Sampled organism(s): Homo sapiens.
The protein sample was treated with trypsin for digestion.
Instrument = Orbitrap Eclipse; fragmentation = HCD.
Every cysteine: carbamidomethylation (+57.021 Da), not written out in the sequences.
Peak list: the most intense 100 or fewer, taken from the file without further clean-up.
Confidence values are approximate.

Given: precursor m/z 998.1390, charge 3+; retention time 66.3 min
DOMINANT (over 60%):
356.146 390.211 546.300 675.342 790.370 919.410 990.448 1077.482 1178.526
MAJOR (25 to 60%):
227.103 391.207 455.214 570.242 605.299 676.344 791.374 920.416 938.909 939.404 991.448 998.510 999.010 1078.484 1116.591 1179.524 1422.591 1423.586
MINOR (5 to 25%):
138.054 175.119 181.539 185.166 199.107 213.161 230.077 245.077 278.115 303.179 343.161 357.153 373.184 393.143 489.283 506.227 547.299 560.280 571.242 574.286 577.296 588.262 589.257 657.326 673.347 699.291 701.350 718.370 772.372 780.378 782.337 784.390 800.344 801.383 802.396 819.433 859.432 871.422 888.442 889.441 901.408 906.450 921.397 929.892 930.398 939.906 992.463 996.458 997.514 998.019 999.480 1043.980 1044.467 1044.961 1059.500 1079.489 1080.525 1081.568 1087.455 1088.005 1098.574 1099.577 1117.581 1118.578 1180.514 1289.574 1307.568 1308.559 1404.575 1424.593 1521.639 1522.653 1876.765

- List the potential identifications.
  VLDNYLTSPLPEEVDETSAEDEGVSQR [firm]

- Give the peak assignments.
  - y1, 175.119
- a2, 185.166
- int(PE-CO), 199.107
- b2, 213.161
- int(PE), 227.103
- int(DN), 230.077
- int(DE), 245.077
- int(NY), 278.115
- y2, 303.179
- int(LDN), 343.161
- int(PEE), 356.146
- int(PEE) 13C, 357.153
- y3-NH3, 373.184
- y3, 390.211
- int(DNY), 393.143
- int(PEEV), 455.214
- y4, 489.283
- int(LDNY), 506.227
- y5, 546.300
- y5 13C, 547.299
- int(PEEVD), 570.242
- int(PEEVD) 13C, 571.242
- a5, 577.296
- b5-NH3, 588.262
- b5, 605.299
- y6-H2O, 657.326
- y6, 675.342
- y6 13C, 676.344
- b6-NH3, 701.350
- b6, 718.370
- y7-H2O, 772.372
- y7, 790.370
- y7 13C, 791.374
- b7-NH3, 802.396
- b7, 819.433
- b8-H2O, 888.442
- b8-H2O 13C, 889.441
- y8-H2O, 901.408
- b8, 906.450
- y8, 919.410
- y8 13C, 920.416
- y17-H2O^2, 929.892
- y17-H2O^2 13C, 930.398
- y17^2, 938.909
- y17^2 13C, 939.404
- y17^2 13C2, 939.906
- y9, 990.448
- y9 13C, 991.448
- prec-NH3^3, 992.463
- y19^2, 1043.980
- y10, 1077.482
- y10 13C, 1078.484
- y10 13C2, 1079.489
- b10-H2O, 1098.574
- b10-NH3, 1099.577
- b10, 1116.591
- y11, 1178.526
- y11 13C, 1179.524
- y12-H2O, 1289.574
- y12, 1307.568
- y13-H2O, 1404.575
- y13, 1422.591
- y13 13C, 1423.586
- y13 13C2, 1424.593
- y14, 1521.639
- y14 13C, 1522.653

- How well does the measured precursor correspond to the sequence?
  A theoretical m/z of 998.1350 puts the error at +4.0 ppm.

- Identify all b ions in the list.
  b2, b5, b6, b7, b8 and b10.

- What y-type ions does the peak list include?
  y1, y2, y3, y4, y5, y6, y7, y8, y9, y10, y11, y12, y13, y14, y17 and y19.

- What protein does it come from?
  Chloride intracellular channel protein 1 (CLIC1, O00299), residues 139 to 165.